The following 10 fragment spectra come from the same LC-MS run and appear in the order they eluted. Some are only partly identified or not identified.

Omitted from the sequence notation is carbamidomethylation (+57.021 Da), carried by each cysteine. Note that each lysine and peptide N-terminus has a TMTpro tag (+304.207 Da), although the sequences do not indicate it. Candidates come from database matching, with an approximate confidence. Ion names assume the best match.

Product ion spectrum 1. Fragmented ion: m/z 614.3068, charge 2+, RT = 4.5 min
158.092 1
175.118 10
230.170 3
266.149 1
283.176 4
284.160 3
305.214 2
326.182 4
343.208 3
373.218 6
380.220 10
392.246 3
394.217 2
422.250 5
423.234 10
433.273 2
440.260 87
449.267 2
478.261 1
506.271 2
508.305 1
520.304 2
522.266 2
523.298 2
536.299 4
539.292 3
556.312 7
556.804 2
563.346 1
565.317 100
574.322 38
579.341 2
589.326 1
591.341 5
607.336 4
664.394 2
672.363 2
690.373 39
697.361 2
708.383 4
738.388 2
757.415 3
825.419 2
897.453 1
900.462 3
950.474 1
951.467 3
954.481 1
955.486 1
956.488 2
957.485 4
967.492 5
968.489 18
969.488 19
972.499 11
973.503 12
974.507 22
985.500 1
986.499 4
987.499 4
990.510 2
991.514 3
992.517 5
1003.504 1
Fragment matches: 158.09 y1-NH3; 175.12 y1; 266.15 internal PPA; 305.21 whole tag; 326.18 y3-NH3; 343.21 y3; 392.25 b1; 422.25 y4-H2O; 423.23 y4-NH3; 440.26 y4; 449.27 b2; 508.31 a3; 523.30 y5-H3PO4; 536.30 b3; 565.32 precursor-H3PO4++; 579.34 a4; 589.33 b4-H2O; 607.34 b4; 690.37 b5-H3PO4; 738.39 y8-H3PO4
First choice: SGSAT[+79.9663]PPAR [99%]
Calculated monoisotopic mass: 1226.5981 Da; Precursor mass error: +0.8 ppm; Share of listed intensity explained: 55%; Bonds covered: 7 of 8; Protein's organism: Homo sapiens; Neutral mass: 1226.599 Da; Order not fixed by the main ion series: P7-A8

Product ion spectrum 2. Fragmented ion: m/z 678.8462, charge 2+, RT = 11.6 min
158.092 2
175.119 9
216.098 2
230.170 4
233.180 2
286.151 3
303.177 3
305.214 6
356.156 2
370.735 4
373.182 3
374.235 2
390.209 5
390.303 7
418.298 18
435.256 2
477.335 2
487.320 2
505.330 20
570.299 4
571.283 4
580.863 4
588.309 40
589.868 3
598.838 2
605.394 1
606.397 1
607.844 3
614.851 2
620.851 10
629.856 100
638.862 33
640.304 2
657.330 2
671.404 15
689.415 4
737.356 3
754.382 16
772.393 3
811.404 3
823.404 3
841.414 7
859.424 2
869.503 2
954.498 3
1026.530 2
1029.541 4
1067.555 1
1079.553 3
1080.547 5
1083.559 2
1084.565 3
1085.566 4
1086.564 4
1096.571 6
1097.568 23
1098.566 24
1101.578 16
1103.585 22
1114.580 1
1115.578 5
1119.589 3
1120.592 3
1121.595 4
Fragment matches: 158.09 y1-NH3; 175.12 y1; 216.10 internal SQ; 286.15 y2-NH3; 303.18 y2; 305.21 whole tag; 373.18 y3-NH3; 390.21 y3; 390.30 a1; 418.30 b1; 477.34 a2; 487.32 b2-H2O; 505.33 b2; 570.30 y5-H2O; 571.28 y5-NH3; 588.31 y5; 629.86 precursor-H3PO4++; 657.33 y6-H3PO4; 671.40 b4-H3PO4; 754.38 y7-H3PO4; 841.41 y8-H3PO4; 869.50 b6-H3PO4
First choice: LSPS[+79.9663]PTSQR [98%]
Calculated monoisotopic mass: 1355.6771 Da; Precursor mass error: +0.6 ppm; Share of listed intensity explained: 54%; Bonds covered: 6 of 8; Protein's organism: Homo sapiens; Neutral mass: 1355.678 Da; Order not fixed by the main ion series: P3-S4, P5-T6

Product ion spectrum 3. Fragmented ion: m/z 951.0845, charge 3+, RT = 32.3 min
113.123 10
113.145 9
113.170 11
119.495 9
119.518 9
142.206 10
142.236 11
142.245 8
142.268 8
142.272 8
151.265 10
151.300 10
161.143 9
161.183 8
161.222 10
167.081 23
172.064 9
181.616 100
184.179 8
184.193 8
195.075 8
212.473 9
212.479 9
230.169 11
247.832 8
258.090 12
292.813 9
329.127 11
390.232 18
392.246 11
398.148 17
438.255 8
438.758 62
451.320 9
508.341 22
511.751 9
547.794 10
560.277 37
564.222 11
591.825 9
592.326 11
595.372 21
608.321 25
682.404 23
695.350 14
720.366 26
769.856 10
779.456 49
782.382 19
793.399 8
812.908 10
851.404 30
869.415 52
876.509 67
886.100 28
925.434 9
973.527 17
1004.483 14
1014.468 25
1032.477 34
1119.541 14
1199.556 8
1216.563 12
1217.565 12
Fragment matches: 258.09 internal PC; 329.13 internal PCA; 390.23 y5++; 392.25 b1; 438.76 y6++; 451.32 y1; 508.34 y2; 595.37 y3; 608.32 b3; 682.40 y4; 695.35 b4; 779.46 y5; 782.38 b5; 851.40 b6-H2O; 869.42 b6; 876.51 y6; 1004.48 a7; 1014.47 b7-H2O; 1032.48 b7; 1216.56 b9; 1217.57 b9 13C
First choice: STDSSSYPSPCAS[+79.9663]PS[+79.9663]PPSSGK [85%] or STDSSSYPS[+79.9663]PCAS[+79.9663]PSPPSSGK [10%] or STDSSSYPS[+79.9663]PCASPS[+79.9663]PPSSGK [5%]
Too few site-determining ions to place the modification firmly.
Calculated monoisotopic mass: 2850.2317 Da; Precursor mass error: -0.0 ppm; Share of listed intensity explained: 48%; Bonds covered: 13 of 20; Protein's organism: Homo sapiens; Neutral mass: 2850.232 Da; Order not fixed by the main ion series: T2-D3, P8-S9, P10-S15

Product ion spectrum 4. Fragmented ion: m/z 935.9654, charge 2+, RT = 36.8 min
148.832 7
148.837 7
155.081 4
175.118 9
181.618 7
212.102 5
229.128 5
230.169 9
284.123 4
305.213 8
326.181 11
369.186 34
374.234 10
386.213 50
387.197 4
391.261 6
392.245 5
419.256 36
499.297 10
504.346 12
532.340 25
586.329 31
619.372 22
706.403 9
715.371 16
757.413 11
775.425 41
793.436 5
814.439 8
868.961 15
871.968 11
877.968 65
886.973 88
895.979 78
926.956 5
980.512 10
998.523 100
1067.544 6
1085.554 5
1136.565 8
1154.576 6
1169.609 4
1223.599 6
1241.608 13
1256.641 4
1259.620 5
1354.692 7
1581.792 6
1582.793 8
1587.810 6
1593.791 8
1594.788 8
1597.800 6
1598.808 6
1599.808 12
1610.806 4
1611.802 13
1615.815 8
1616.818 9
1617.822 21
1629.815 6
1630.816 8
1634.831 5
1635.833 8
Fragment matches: 155.08 internal PG; 175.12 y1; 212.10 internal PGG; 305.21 whole tag; 369.19 y4-NH3; 386.21 y4; 391.26 a1; 419.26 b1; 499.30 y5; 504.35 a2; 532.34 b2; 586.33 y6; 619.37 b3; 706.40 b4; 715.37 y7; 775.43 b5-H3PO4; 814.44 y8; 886.97 precursor-H3PO4++; 926.96 precursor-H2O++; 980.51 y10-H2O; 998.52 y10; 1067.54 y11-H3PO4; 1154.58 y12-H3PO4; 1241.61 y13-H3PO4; 1354.69 y14-H3PO4
First choice: NISSS[+79.9663]PSVESLPGGR [90%]
Calculated monoisotopic mass: 1869.9158 Da; Precursor mass error: +0.2 ppm; Share of listed intensity explained: 57%; Bonds covered: 11 of 14; Protein's organism: Homo sapiens; Neutral mass: 1869.916 Da; Order not fixed by the main ion series: P6-S7, P12-G14

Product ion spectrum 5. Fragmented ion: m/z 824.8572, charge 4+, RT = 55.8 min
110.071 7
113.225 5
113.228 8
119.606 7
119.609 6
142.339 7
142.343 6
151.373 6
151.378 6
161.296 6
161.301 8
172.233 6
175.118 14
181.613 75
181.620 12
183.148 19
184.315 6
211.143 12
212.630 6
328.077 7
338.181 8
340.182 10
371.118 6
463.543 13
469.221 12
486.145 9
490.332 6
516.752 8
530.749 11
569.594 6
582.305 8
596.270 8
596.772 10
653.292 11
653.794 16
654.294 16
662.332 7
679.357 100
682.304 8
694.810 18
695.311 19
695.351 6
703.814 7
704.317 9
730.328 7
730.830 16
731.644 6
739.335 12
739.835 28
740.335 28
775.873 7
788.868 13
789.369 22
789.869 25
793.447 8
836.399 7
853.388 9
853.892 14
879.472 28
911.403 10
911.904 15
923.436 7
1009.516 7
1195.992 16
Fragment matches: 110.07 imm. H; 175.12 y1; 183.15 internal IP-CO; 211.14 internal IP; 338.18 y2; 340.18 y5++; 469.22 y3; 530.75 b6++; 582.31 y4; 596.27 b7++; 596.77 b7++ 13C; 653.29 b8++; 653.79 b8++ 13C; 654.29 y11-H3PO4++; 662.33 y5-NH3; 679.36 y5; 694.81 b9-H2O++; 695.31 b9-H2O++ 13C; 703.81 b9++; 704.32 b9++ 13C; 730.33 b10-H2O++; 739.34 b10++; 788.87 b11++; 789.37 b11++ 13C; 789.87 b11++ 13C2; 836.40 b4; 853.39 b12++; 853.89 b12++ 13C; 879.47 y7; 923.44 b5
First choice: SCFHSHMNTAVEDAS[+79.9663]DDESIPIMYR [95%]
Calculated monoisotopic mass: 3295.3946 Da; Precursor mass error: +1.5 ppm; Share of listed intensity explained: 55%; Bonds covered: 15 of 24; Protein's organism: Homo sapiens; Neutral mass: 3295.400 Da; Order not fixed by the main ion series: S1-H4, D13-E18, S19-I20

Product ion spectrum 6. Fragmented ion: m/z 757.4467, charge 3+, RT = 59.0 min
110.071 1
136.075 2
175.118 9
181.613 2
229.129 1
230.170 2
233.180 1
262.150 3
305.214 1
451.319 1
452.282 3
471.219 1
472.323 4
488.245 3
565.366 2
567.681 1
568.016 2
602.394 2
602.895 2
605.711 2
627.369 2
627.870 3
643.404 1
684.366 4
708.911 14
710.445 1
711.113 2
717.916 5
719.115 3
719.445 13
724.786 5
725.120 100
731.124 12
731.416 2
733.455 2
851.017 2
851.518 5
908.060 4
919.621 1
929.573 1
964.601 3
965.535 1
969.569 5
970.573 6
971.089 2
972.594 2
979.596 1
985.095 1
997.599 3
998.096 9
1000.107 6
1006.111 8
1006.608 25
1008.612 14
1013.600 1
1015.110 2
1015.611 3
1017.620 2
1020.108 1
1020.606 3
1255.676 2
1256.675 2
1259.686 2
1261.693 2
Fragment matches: 175.12 y1; 229.13 y2-NH3; 305.21 whole tag; 472.32 y4; 602.39 b5-H3PO4++; 602.90 b5-H3PO4++ 13C; 627.37 y11++; 627.87 y11++ 13C; 724.79 precursor-H3PO4+++; 851.02 b10-H3PO4++; 919.62 b3-H3PO4; 969.57 y9; 970.57 y9 13C
First choice: KLS[+79.9663]QRPTVAELLAR [90%]
Calculated monoisotopic mass: 2269.3168 Da; Precursor mass error: +0.6 ppm; Share of listed intensity explained: 13%; Bonds covered: 4 of 13; Protein's organism: Homo sapiens; Neutral mass: 2269.318 Da; Order not fixed by the main ion series: K1-S3, Q4-R5, P6-E10, L11-A13

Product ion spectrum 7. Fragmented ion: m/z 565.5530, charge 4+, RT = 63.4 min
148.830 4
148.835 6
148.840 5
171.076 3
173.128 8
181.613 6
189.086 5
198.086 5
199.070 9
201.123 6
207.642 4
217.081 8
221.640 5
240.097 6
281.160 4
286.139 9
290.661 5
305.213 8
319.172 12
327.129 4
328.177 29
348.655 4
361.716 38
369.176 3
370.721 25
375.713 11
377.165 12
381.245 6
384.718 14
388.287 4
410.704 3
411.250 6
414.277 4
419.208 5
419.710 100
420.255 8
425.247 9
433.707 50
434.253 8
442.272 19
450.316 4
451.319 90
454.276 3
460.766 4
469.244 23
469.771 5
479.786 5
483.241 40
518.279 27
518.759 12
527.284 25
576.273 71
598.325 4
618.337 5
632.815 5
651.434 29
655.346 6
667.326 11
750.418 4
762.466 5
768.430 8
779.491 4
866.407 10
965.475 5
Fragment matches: 173.13 internal LS-CO; 189.09 internal SE-CO; 199.07 internal SE-H2O; 201.12 internal LS; 217.08 internal SE; 221.64 b1++; 286.14 internal VAD; 305.21 whole tag; 328.18 b4-H3PO4++; 348.66 b3++; 377.17 b4++; 381.25 y4-H2O++; 384.72 b5-H3PO4++; 414.28 a1; 433.71 b5++; 434.25 b6-H3PO4++; 442.27 b1; 451.32 y1; 469.77 b7-H3PO4++; 483.24 b6++; 518.76 b7++; 527.28 b8-H3PO4++; 576.27 b8++; 598.33 b3-H3PO4; 632.82 b9++; 651.43 y3; 655.35 b4-H3PO4; 667.33 b10-H2O++; 762.47 y4-NH3; 768.43 b5-H3PO4; 779.49 y4; 866.41 b5; 965.48 b6
First choice: HSS[+79.9663]GIVADLSEQSLK [50%] or HS[+79.9663]SGIVADLSEQSLK [50%]
Too few site-determining ions to place the modification firmly.
Protein's organism: Homo sapiens; Neutral mass: 2258.183 Da

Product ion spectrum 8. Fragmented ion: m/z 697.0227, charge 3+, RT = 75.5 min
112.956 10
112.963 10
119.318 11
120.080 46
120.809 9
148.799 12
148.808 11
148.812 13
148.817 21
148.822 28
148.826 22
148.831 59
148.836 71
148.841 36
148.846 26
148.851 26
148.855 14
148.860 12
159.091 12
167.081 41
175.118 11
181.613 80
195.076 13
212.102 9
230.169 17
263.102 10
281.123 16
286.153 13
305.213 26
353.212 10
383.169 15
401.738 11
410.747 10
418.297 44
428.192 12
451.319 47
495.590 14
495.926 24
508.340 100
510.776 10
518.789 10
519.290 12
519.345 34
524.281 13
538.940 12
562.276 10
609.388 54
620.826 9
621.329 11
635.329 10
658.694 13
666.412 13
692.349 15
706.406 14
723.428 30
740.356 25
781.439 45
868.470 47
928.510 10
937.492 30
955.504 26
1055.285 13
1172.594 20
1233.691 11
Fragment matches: 120.08 imm. F; 305.21 whole tag; 353.21 y4-H2O++; 401.74 y5-H2O++; 410.75 y5++; 418.30 b1; 451.32 y1; 508.34 y2; 518.79 y7-H3PO4++; 519.29 y7-H3PO4++ 13C; 519.35 b2; 609.39 y3; 666.41 b3; 706.41 y4-NH3; 723.43 y4; 781.44 b4; 868.47 b5; 937.49 b6-H2O; 955.50 b6
First choice: LTFDSSFS[+79.9663]PNTGK [99%]
Calculated monoisotopic mass: 2088.0426 Da; Precursor mass error: +1.8 ppm; Share of listed intensity explained: 41%; Bonds covered: 11 of 12; Protein's organism: Homo sapiens; Neutral mass: 2088.046 Da; Order not fixed by the main ion series: F7-S8

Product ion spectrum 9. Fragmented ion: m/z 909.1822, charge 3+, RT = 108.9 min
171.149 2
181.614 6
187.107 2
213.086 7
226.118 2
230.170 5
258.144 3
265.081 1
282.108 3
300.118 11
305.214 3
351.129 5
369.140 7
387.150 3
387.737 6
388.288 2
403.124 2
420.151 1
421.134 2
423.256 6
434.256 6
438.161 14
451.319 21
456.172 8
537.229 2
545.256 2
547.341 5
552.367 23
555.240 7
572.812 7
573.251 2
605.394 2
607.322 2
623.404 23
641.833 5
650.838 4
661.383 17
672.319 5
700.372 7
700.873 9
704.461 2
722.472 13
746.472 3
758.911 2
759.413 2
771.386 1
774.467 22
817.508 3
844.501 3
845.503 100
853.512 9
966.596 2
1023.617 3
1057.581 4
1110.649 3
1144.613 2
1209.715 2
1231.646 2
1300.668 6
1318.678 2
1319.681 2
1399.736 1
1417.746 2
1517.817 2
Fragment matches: 187.11 internal SV; 213.09 internal PD; 258.14 internal SGL; 282.11 internal PDS-H2O; 300.12 internal PDS; 305.21 whole tag; 387.15 internal PDSS; 434.26 b1; 451.32 y1; 547.34 b2; 552.37 y2; 573.25 internal PDSSSV; 605.39 y3-H2O; 623.40 y3; 661.38 b3; 704.46 y4-H2O; 722.47 y4; 746.47 a4; 774.47 b4; 817.51 a5; 845.50 b5; 853.51 y5; 966.60 y6; 1023.62 y7; 1057.58 b7; 1110.65 y8; 1144.61 b8; 1209.72 y9; 1231.65 b9; 1300.67 b10-H2O; 1318.68 b10; 1319.68 b10 13C; 1399.74 b11-H2O; 1417.75 b11
First choice: EINLAPDSSSVVVSGLMVATK [99%]
Calculated monoisotopic mass: 2724.5229 Da; Precursor mass error: +0.7 ppm; Share of listed intensity explained: 71%; Bonds covered: 19 of 20; Protein's organism: Homo sapiens; Neutral mass: 2724.525 Da; Order not fixed by the main ion series: P6-D7

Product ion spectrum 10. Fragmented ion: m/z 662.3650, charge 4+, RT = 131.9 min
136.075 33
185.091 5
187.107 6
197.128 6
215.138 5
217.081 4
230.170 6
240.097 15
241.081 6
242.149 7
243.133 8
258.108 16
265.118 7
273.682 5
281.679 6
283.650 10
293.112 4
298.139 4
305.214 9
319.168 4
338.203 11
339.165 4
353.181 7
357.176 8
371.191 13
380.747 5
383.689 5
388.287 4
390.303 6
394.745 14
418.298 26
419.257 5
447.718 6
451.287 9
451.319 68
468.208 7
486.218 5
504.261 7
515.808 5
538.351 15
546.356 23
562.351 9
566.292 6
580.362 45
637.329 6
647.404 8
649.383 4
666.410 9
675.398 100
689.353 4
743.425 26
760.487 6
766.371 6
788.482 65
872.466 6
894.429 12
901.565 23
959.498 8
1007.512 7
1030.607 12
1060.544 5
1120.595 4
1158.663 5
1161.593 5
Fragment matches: 136.08 imm. Y; 215.14 internal EI-CO; 217.08 internal SE; 240.10 internal QE-H2O; 242.15 internal QL; 243.13 internal EI; 258.11 internal QE; 265.12 internal EY-CO; 281.68 y2-H2O++; 293.11 internal EY; 305.21 whole tag; 353.18 internal QEI-H2O; 357.18 internal QLD; 371.19 internal QEI; 390.30 a1; 418.30 b1; 451.32 y1; 486.22 internal EQLD; 546.36 b2; 562.35 y2-H2O; 580.36 y2; 647.40 a3; 675.40 b3; 743.43 y3; 760.49 a4; 788.48 b4; 872.47 y4; 901.57 b5; 959.50 y5; 1030.61 b6; 1060.54 y6; 1158.66 b7; 1161.59 y7
First choice: IQEIIEQLDVTTSEYEK [99%]
Calculated monoisotopic mass: 2645.4297 Da; Precursor mass error: +0.5 ppm; Share of listed intensity explained: 74%; Bonds covered: 14 of 16; Protein's organism: Homo sapiens; Neutral mass: 2645.431 Da; Order not fixed by the main ion series: L8-V10

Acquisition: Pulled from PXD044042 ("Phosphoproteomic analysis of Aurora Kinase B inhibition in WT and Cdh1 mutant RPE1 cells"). The sample was sourced from Homo sapiens. Recorded for this sample: strain: RPE1; material: cells; tmt mix: wild type and Cdh1 mutant, barasertib and untreated. The protease used was trypsin. The fragmentation method was HCD, and the measurements were made on Orbitrap Eclipse.